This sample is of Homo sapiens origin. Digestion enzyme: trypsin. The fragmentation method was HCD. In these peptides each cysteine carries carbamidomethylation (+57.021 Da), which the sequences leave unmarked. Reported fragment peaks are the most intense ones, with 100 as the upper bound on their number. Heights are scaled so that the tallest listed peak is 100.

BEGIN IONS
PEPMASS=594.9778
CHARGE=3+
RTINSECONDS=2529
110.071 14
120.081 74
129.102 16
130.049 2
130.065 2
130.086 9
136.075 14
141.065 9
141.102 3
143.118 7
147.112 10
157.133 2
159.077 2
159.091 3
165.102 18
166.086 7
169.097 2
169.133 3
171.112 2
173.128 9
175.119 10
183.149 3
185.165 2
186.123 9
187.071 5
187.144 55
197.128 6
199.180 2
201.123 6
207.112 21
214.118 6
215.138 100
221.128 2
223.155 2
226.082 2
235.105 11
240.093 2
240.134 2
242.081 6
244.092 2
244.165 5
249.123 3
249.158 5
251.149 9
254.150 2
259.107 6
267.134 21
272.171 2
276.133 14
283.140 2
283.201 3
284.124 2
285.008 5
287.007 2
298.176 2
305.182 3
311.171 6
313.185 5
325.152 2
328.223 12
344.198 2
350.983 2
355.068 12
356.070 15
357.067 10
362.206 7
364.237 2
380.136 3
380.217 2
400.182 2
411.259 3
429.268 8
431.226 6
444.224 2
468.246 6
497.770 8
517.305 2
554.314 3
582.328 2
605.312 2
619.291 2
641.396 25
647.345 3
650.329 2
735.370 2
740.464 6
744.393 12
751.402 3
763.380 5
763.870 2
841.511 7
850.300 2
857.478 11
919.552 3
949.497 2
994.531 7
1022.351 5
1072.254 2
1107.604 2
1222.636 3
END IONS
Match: FQNVADLHLYLYSAK picked at isotope +1
Reliability: 0.90
Mods: none
Elemental formula: C84H124N20O23
Calculated monoisotopic mass: 1780.9148 Da
Bonds covered: 10 of 14
Precursor neutral mass: 1781.912 Da (M+1 peak)
Order not fixed by the main ion series: F1-Q2, N3-V4, Y10-L11, S13-A14
Marked peaks: 110.07 (immonium H), 120.08 (immonium F), 129.10 (y1-18), 130.09 (y1-17), 136.08 (immonium Y), 147.11 (y1), 201.12 (y2-17), 259.11 (b2-17), 276.13 (b2), 305.18 (y3), 364.24 (int LHL), 400.18 (int NVAD), 468.25 (y4), 497.77 (y8^2), 554.31 (y9^2), 647.35 (y11^2), 744.39 (y6), 857.48 (y7), 994.53 (y8), 1107.60 (y9), 1222.64 (y10)